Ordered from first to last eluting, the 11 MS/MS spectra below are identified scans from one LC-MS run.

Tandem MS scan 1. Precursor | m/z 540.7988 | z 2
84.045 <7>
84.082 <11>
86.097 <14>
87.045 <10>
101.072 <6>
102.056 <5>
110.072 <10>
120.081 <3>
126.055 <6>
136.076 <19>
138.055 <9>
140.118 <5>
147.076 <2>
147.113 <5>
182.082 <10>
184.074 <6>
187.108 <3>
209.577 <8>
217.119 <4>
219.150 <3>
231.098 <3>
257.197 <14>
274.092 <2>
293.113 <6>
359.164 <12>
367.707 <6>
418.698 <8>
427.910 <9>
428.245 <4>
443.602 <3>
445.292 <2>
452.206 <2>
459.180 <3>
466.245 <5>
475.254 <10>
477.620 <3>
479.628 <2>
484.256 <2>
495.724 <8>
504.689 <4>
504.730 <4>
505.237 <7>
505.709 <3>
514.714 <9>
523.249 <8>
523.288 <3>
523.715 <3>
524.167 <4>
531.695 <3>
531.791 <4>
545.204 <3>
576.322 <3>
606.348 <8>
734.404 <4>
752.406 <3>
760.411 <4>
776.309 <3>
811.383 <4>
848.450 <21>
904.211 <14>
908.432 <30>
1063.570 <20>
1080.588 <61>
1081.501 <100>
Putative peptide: IQRAHQNTL, probability 90%
Formula: C45H77N17O14
Bonds covered: 4 of 8
Precursor neutral mass: 1079.583 Da
What each peak is: y4 475.25; y8++ 484.26; b5 606.35; b6 +Q 734.40; b6++ 367.71; b7 +N 848.45; b8-H2O++ 466.25; precursor-H2O++ 531.79; precursor 1080.59; immonium Q-NH3 84.05; immonium L/I 86.10; immonium Q 101.07; immonium H 110.07

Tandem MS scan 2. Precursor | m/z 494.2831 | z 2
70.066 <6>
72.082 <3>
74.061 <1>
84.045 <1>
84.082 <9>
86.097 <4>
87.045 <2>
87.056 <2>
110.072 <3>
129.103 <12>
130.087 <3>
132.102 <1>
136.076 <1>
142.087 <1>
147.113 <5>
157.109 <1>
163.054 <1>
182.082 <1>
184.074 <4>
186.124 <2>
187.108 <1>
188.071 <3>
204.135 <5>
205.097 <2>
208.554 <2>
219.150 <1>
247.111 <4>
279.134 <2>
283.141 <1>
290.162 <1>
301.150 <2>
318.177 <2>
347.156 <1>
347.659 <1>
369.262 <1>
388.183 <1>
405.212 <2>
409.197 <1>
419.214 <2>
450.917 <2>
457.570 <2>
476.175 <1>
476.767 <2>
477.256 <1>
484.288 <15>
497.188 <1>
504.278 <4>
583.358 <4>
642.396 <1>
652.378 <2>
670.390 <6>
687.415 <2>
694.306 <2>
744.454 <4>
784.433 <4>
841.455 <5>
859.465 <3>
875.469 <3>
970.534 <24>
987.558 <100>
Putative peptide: RVIDVSNGK, probability 99%
Formula: C41H74N14O14
Bonds covered: 6 of 8
Precursor neutral mass: 986.552 Da
What each peak is: y1 +K 147.11; y2 +G 204.14; y3 +N 318.18; y4 +S 405.21; y5 +V 504.28; b3 +RVI 369.26; b4 +D 484.29; b5 +V 583.36; b6 +S 670.39; b7 +N 784.43; b8 +G 841.46; y1-H2O 129.10; y1-NH3 130.09; y2-H2O 186.12; y2-NH3 187.11; y3-NH3 301.15; y4-NH3 388.18; b6-H2O 652.38; a6 642.40; precursor 987.56; immonium V 72.08; immonium K-NH3 84.08; immonium L/I 86.10; immonium N 87.06

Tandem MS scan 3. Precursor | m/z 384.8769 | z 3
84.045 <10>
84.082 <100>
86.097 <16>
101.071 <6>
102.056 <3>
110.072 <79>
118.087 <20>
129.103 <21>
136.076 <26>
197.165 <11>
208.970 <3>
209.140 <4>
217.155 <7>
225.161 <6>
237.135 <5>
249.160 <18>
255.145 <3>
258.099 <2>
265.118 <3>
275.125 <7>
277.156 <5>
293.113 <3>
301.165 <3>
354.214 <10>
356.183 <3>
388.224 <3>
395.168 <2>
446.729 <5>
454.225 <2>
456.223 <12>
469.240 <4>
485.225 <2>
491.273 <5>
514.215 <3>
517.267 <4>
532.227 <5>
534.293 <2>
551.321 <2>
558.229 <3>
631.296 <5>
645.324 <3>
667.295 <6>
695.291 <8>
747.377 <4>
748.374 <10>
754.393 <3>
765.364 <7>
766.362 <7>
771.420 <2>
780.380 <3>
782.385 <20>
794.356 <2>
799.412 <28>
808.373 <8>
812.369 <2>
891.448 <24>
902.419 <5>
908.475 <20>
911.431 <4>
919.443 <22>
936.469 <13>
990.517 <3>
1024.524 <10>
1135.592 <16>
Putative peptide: KLYEQHHVV, probability 99%
Formula: C53H81N15O14
Bonds covered: 8 of 8
Precursor neutral mass: 1151.609 Da
What each peak is: y1 +V 118.09; y2 +V 217.16; y3 +H 354.21; y4 +H 491.27; y6 +EQ 748.37; y7 +Y 911.43; y7++ 456.22; y8 +L 1024.52; b4 534.29; b6 +QH 799.41; b7 +H 936.47; b2-NH3 225.16; b3-NH3 388.22; b4-NH3 517.27; b5-NH3 645.32; b6-NH3 782.39; b7-NH3 919.44; a6 771.42; a7 908.48; internal-HV-CO 209.14; internal-HV 237.14; internal-LY-CO 249.16; internal-YE-CO 265.12; internal-HH 275.13; internal-LY 277.16; internal-YE 293.11; internal-EQH 395.17; internal-EQHH 532.23; internal-YEQH 558.23; immonium E-H2O 84.05; immonium K-NH3 84.08; immonium L/I 86.10; immonium Q 101.07; immonium E 102.06; immonium H 110.07; immonium Y 136.08

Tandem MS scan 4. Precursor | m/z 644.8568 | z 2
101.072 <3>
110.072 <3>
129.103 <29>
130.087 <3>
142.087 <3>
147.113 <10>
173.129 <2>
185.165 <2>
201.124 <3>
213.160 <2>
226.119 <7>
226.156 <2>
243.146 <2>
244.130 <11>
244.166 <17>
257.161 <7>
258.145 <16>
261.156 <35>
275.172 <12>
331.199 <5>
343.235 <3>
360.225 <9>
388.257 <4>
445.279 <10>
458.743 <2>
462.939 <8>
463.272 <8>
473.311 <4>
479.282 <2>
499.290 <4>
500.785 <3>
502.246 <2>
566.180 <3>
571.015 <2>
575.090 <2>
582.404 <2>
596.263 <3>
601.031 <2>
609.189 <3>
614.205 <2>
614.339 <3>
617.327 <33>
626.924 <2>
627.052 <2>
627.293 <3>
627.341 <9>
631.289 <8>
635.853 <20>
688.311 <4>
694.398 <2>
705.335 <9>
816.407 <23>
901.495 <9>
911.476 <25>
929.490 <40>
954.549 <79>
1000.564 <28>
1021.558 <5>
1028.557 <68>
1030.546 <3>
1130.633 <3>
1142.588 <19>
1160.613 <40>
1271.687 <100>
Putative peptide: RCLEEGKLVNK, probability 99%
Formula: C54H97N17O17S
Bonds covered: 7 of 10
Precursor neutral mass: 1287.699 Da
What each peak is: y1 +K 147.11; y2 +N 261.16; y3 +V 360.23; y4 +L 473.31; b4 502.25; b5 +E 631.29; b6 +G 688.31; b7 +K 816.41; b8 +L 929.49; b9 +V 1028.56; y1-H2O 129.10; y1-NH3 130.09; y2-H2O 243.15; y2-NH3 244.13; b8-H2O 911.48; a8 901.50; a9 1000.56; precursor-H2O++ 635.85

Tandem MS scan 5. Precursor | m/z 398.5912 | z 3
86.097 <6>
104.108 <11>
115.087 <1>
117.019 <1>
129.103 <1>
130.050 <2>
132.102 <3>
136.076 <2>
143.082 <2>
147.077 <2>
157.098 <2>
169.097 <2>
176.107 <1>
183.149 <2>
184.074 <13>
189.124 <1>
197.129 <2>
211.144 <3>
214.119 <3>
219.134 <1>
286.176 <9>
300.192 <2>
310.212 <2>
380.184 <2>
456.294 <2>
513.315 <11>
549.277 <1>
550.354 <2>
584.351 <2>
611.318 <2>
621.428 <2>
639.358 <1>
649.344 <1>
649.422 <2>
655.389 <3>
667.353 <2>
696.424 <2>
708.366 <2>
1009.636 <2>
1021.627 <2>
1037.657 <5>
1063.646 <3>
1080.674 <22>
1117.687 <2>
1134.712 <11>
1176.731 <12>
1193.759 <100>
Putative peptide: RPRSKLPRAL, probability 90%
Formula: C52H96N20O12
Bonds covered: 3 of 9
Precursor neutral mass: 1192.752 Da
What each peak is: y1 +L 132.10; y4 +PRA 456.29; y9 1037.66; precursor 1193.76; immonium L/I 86.10

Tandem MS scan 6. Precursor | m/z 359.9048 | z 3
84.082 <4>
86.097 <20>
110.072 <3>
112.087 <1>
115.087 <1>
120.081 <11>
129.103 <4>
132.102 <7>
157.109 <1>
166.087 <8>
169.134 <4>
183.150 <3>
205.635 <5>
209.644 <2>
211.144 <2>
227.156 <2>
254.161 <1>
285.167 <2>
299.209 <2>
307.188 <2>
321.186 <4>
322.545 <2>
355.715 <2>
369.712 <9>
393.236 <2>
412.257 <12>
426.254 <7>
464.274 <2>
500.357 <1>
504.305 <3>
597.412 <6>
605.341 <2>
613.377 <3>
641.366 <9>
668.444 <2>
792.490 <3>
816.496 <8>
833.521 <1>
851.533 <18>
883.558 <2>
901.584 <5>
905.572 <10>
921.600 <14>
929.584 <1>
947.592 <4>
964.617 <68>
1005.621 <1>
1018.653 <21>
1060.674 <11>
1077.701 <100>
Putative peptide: RPRAPVRLL, probability 99%
Formula: C48H88N18O10
Bonds covered: 7 of 8
Precursor neutral mass: 1076.693 Da
What each peak is: y1 +L 132.10; y4 +VRL 500.36; y5 +P 597.41; y5++ 299.21; y6 +A 668.44; y8 +PR 921.60; b2 +RP 254.16; b3++ +R 205.64; b7 833.52; b3-NH3 393.24; b4-NH3 464.27; b7-NH3 816.50; b8-NH3 929.58; precursor 1077.70; immonium L/I 86.10; immonium R-NH3 112.09

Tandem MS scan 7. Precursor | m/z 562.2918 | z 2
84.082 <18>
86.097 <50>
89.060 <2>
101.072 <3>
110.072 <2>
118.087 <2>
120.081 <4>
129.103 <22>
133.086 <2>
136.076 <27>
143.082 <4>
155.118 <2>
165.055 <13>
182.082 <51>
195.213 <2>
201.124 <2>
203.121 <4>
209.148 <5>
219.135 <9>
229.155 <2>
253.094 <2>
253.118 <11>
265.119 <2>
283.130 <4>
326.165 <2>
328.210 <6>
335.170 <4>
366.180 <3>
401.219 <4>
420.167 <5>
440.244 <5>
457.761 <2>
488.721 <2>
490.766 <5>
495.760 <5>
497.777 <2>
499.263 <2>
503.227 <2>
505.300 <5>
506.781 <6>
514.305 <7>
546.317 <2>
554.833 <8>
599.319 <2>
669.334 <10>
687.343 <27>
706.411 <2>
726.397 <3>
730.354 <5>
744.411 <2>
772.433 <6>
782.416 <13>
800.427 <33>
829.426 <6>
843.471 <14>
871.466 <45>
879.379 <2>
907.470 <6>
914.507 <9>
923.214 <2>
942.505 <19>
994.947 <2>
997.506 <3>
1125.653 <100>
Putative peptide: RQVDSTLAAY, probability 99%
Formula: C48H78N14O17
Bonds covered: 5 of 9
Precursor neutral mass: 1122.569 Da
What each peak is: y1 +Y 182.08; y2 +A 253.12; b4 499.26; b6 +ST 687.34; b7 +L 800.43; b8 +A 871.47; b9 +A 942.51; b6-H2O 669.33; b6-H2O++ 335.17; b7-H2O 782.42; a7 772.43; a8 843.47; a9 914.51; internal-AA 143.08; immonium L/I 86.10; immonium Q 101.07; immonium Y 136.08

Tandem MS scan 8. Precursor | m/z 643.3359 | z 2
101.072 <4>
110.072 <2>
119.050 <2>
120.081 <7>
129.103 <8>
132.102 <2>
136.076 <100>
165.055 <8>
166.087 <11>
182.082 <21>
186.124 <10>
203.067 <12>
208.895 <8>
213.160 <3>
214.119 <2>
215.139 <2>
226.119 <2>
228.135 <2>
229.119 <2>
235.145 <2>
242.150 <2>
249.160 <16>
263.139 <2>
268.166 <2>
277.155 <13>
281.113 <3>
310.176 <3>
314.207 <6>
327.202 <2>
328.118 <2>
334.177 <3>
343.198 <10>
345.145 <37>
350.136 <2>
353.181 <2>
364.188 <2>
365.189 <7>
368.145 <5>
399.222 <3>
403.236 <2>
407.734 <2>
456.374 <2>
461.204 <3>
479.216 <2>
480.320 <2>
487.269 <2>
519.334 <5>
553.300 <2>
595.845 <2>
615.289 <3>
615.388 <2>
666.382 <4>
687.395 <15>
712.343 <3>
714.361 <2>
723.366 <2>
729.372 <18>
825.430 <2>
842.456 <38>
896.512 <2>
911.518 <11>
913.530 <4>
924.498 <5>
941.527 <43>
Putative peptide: KVMQQNLVYY, probability 99%
Formula: C59H92N14O16S
Bonds covered: 5 of 9
Precursor neutral mass: 1284.657 Da
What each peak is: y1 +Y 182.08; y2 +Y 345.15; b4 487.27; b6 +QN 729.37; b6++ 365.19; b7 +L 842.46; b8 +V 941.53; b6-NH3 712.34; b7-NH3 825.43; b8-NH3 924.50; a8 913.53; internal-LV 213.16; internal-NL 228.14; internal-VY-CO 235.15; internal-VY 263.14; internal-NLV 327.20; immonium Q 101.07; immonium Y 136.08

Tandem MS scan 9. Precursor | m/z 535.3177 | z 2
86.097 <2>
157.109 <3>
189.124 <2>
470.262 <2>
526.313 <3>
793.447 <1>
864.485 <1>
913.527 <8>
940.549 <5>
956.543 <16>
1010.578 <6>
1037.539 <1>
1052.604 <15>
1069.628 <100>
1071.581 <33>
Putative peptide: RPWLRTAGL, probability 90%
Formula: C49H80N16O11
Bonds covered: 2 of 8
Precursor neutral mass: 1068.621 Da
What each peak is: y2 +GL 189.12; y8 913.53; b6-NH3 793.45; b7-NH3 864.49; precursor-H2O++ 526.31; precursor 1069.63; immonium L/I 86.10

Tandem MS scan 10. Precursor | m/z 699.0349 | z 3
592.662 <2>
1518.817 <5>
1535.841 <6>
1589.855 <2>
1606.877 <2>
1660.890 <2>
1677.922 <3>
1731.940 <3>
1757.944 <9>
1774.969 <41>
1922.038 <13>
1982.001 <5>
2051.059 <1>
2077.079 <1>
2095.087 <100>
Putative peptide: [+42.0106]-MFPAAPSPRTPGTGSRRGPL, probability 90%
Formula: C91H147N29O26S
Bonds covered: 5 of 19
Precursor neutral mass: 2094.083 Da
What each peak is: y15 1535.84; y16 +A 1606.88; y17 +A 1677.92; y18 +P 1774.97; y19 +F 1922.04; y15-NH3 1518.82; y16-NH3 1589.86; y17-NH3 1660.89; y18-NH3 1757.94; precursor 2095.09

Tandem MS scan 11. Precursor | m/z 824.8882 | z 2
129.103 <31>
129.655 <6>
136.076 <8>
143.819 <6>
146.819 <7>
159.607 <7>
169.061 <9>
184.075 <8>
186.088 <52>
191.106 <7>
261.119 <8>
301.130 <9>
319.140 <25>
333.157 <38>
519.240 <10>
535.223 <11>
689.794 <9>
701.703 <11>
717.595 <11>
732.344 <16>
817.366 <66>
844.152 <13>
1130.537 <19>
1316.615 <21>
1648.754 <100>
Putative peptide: GQFWGQKPWSQHY, probability 90%
Formula: C79H101N21O19
Bonds covered: 5 of 12
Precursor neutral mass: 1647.762 Da
What each peak is: y2 +HY 319.14; y6 817.37; y9 +GQK 1130.54; y10 +W 1316.62; y11++ +F 732.34; b2 +GQ 186.09; b3 +F 333.16; b4 +W 519.24; y2-H2O 301.13; b2-NH3 169.06; immonium Y 136.08

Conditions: The sample was sourced from Homo sapiens. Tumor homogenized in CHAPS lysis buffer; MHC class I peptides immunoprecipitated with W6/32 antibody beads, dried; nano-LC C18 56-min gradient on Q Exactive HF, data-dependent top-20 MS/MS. Sample conditions: material: ovarian tumor tissue; clinical group: high-grade serous ovarian carcinoma; extract: MHC class I immunoprecipitated peptides (W6/32). Digestion enzyme: none used. Instrument for these spectra: Q Exactive HF.